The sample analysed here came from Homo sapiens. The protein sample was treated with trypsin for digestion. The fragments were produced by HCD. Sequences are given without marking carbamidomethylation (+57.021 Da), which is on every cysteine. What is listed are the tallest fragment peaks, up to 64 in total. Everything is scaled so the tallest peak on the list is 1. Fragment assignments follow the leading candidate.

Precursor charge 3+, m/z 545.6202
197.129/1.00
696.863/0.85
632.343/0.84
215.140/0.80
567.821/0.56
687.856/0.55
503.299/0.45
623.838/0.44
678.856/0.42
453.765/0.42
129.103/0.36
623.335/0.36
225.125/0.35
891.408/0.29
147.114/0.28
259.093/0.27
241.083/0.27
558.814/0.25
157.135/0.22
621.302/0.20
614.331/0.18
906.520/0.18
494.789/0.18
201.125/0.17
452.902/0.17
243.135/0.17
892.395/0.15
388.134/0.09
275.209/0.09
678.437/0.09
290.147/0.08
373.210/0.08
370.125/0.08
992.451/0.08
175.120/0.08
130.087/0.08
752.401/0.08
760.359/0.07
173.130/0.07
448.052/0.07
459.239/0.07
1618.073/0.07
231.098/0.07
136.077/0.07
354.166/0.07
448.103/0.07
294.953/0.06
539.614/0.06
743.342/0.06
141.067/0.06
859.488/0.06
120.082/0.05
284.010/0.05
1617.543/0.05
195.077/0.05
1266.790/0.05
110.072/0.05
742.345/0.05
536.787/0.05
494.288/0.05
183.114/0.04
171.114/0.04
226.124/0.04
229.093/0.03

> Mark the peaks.
147.114 y1 +K, 275.209 y2 +K, 678.437 y5 +FQK, 906.520 y7 +NN, 453.765 y7++, 503.299 y8++ +V, 567.821 y9++ +E, 632.343 y10++ +E, 696.863 y11++ +E, 243.135 b2 +EL, 129.103 y1-H2O, 130.087 y1-NH3, 494.789 y8-NH3++, 558.814 y9-H2O++, 623.335 y10-H2O++, 687.856 y11-H2O++, 225.125 b2-H2O, 354.166 b3-H2O, 215.140 a2, 539.614 parent-H2O+++, 229.093 internal NN, 231.098 internal EE-CO, 241.083 internal EE-H2O, 259.093 internal EE, 370.125 internal EEE-H2O, 388.134 internal EEE, 120.082 imm F, 623.838 y10-H2O++ M+1

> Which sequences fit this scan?
ELEEEVNNFQKKK
P(correct): 99%

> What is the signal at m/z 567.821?
The peak at m/z 567.821 is y9++: the last 9 residues (EVNNFQKKK), charge 2+.